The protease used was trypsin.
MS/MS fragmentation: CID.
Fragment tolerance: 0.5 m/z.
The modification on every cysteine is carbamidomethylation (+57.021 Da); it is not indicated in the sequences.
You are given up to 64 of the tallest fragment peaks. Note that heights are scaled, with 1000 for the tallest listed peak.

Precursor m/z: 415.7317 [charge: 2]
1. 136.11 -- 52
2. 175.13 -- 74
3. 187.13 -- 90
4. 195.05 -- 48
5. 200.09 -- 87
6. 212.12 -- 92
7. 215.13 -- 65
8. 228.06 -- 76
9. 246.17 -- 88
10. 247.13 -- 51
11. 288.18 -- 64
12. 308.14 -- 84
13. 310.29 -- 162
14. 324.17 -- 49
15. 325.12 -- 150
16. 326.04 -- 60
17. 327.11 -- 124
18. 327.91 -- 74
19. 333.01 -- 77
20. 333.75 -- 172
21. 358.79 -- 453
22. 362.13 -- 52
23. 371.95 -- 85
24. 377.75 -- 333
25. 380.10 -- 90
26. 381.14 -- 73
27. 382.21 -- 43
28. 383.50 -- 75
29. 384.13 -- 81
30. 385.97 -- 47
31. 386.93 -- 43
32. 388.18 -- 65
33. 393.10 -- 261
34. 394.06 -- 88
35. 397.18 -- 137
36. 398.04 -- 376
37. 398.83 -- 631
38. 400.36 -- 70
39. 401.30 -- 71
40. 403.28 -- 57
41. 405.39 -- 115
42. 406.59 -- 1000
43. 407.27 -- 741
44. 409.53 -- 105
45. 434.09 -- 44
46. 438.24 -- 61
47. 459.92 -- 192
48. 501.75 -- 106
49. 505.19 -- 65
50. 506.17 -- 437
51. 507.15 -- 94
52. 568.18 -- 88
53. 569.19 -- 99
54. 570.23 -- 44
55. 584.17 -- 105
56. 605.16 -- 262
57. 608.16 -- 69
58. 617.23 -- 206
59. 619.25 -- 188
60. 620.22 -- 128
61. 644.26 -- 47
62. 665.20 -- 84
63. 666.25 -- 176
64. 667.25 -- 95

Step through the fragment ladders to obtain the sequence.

Since the precursor at m/z 415.7317 has charge 2+, its neutral mass is 829.449 Da.

Start at 19.018 (water plus a proton) and follow the y series from the C-terminus:
y1 175.13: +156.11 = R
y2 246.17: +71.04 = A
y3 393.10: +146.93 = a mass that would fit F, or M(+15.99)
y4 506.17: +113.07 = L/I
y5 619.25: +113.08 = L/I
Subtracting the last y ion from MH+: 211.21 = a gap that could be N + P

b series read N-terminus first; origin at a proton (1.007):
b2 212.12: +211.11 = a gap that could be N + P
b3 325.12: +113.00 = L/I
b4 438.24: +113.12 = L/I
Gap from the last b ion to MH+ - H2O: 374.21 = a gap, left open

What the steps support is [211.11]LL[146.93]AR; they leave the rest open. L stands for leucine or isoleucine, which have the same mass.

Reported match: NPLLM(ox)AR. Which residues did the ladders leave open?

211.11 Da is NP, whose residues add up to 211.096.
146.93 Da is M(ox), whose residues add up to 147.035.
Total: 829.448 Da calculated, 829.449 Da from the precursor.

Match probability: 99%
Assignments:
y1	175.13
b2-17	195.05
b2	212.12
y2-18	228.06
y2	246.17
b3-17	308.14
y5(2+)	310.29
b3	325.12
y6(2+)	358.79
y3	393.10
y3+i	394.06
parent-18(2+)	406.59
b4	438.24
y4	506.17
y4+i	507.15
b5-17	568.18
y5	619.25